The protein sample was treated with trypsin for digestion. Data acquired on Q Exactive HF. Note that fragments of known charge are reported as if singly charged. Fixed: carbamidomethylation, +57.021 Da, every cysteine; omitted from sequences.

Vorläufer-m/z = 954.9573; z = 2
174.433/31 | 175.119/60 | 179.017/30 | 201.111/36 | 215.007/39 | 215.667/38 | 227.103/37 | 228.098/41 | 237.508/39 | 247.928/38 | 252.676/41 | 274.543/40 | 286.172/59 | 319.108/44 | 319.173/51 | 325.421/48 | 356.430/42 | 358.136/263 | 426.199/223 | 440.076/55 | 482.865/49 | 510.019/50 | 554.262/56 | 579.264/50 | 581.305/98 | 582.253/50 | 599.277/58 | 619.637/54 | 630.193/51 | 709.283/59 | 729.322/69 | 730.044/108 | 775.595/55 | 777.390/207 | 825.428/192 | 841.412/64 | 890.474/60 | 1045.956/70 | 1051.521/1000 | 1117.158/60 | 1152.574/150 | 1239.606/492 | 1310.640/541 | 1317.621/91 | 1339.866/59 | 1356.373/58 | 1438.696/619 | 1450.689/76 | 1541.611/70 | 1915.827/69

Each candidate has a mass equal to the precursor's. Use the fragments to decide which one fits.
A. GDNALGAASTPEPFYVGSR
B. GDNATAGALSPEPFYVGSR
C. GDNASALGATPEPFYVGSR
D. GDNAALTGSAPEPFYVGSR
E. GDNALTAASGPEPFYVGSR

Candidate A: GDNALGAASTPEPFYVGSR. How many b and y ions match? 11 for A, 6 for B, 7 for C, 6 for D and 7 for E.

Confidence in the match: 99%
Ions assigned: 1051.521: y(9), 1438.696: y(14), 1310.640: y(12), 1239.606: y(11), 358.136: b(4), 825.428: y(7), 1152.574: y(10), 581.305: y(5), 175.119: y(1), 599.277: b(7), 319.173: y(3), 582.253: b(7)-NH3, 227.103: int. PE